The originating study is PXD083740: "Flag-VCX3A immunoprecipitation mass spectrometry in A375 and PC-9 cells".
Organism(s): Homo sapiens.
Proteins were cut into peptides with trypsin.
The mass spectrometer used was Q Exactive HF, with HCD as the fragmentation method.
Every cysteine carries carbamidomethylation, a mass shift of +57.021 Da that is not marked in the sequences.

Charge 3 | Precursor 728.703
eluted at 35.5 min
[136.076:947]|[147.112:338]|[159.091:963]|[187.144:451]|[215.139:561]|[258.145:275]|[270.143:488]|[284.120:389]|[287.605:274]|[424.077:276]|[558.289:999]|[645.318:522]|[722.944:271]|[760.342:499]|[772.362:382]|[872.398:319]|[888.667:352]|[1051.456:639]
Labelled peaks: 147.112 is y(1) +K | 558.289 is y(5) | 645.318 is y(6) +S | 760.342 is y(7) +D | 1051.456 is y(9) +YQ | 772.362 is y(15)(2+) | 215.139 is b(2) +TL | 258.145 is y(2)-NH3 | 187.144 is a(2) | 136.076 is imm. Y
Possible identities:
1) TLLNAQPPVGAAYQDSPGEQK: 90%
Explained intensity: 63%
Cleavages seen: 7 of 20
Protein's organism: Homo sapiens